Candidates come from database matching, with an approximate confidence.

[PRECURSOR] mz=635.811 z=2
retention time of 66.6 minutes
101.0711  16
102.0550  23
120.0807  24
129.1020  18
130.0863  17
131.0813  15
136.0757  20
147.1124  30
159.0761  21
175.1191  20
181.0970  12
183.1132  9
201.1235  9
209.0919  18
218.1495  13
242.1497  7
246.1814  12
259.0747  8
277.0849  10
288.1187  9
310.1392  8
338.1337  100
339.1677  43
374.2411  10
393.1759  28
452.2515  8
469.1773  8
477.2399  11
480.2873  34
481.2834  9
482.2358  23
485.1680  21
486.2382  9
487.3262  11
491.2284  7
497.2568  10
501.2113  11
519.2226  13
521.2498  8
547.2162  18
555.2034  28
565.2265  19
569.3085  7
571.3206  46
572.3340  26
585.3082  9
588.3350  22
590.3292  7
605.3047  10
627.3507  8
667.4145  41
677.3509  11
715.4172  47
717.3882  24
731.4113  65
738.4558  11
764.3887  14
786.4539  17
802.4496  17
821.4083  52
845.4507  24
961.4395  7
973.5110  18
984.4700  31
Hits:
#1 [-17.0265]-QPEM[+15.9949]APMLQVK, probability 0.55
#2 [-17.0265]-QPEMAPM[+15.9949]LQVK, probability 0.40
The fragments leave the site open.
Marked peaks (top candidate): 147.1124 is y1; 246.1814 is y2; 374.2411 is y3; 487.3262 is y4; 715.4172 is y6; 786.4539 is y7; 209.0919 is b2; 338.1337 is b3; 485.1680 is b4; 129.1020 is y1-H2O; 130.0863 is y1-NH3; 961.4395 is b9-CH4SO; 181.0970 is a2; 310.1392 is a3; 569.3085 is internal PMLQV; 101.0711 is Imm-Q; 102.0550 is Imm-E

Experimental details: The sample derives from Vibrio cholerae O1 biovar El Tor str. N16961. Conditions of this sample: material: cell lysate immunoprecipitate; genotype: wild type with SPA-tagged vcdP over-expression plasmid; treatment: anti-FLAG pull-down; medium: LB; time: mid-log phase. Enzymatic digestion was performed using trypsin. For these measurements the instrument was Q Exactive Plus and fragmentation was done by HCD.